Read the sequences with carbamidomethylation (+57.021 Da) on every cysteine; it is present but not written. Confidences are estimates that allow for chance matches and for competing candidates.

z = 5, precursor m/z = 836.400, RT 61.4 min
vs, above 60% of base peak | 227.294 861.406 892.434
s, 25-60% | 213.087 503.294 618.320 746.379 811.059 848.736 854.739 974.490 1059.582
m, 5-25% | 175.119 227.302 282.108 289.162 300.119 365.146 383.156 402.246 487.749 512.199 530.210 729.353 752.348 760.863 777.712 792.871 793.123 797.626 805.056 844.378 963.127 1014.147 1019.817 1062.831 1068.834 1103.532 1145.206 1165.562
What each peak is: 175.119 = y1, 213.087 = int. PD, 282.108 = int. PDS-H2O, 289.162 = y2, 300.119 = int. PDS, 402.246 = y3, 487.749 = y8 2+, 503.294 = y4, 530.210 = int. PDSTE, 618.320 = y5, 729.353 = y6-NH3, 746.379 = y6, 752.348 = y13 2+, 811.059 = b21 3+, 844.378 = y7-NH3, 854.739 = b22 3+, 861.406 = y7, 892.434 = b23 3+, 963.127 = b25 3+, 974.490 = y8, 1068.834 = b28 3+, 1103.532 = y9, 1165.562 = b20 2+
Candidates, best first: {"EQGLRDIASTPHELYRNDYATMLPDSTEIDQDTINR": "90%"}
Chemical formula: C176H277N51O65S; Cleavages seen: 14 of 35; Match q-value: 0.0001; Protein: Collagen alpha-2(VI) chain (COL6A2, P12110); Location: 198-233; Species: Homo sapiens; Observed mass: 4176.964 Da

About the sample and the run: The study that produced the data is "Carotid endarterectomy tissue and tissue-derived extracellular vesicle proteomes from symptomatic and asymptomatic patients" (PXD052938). Species: Homo sapiens. Digest: trypsin. Acquisition details: instrument Orbitrap Exploris 480, fragmentation HCD.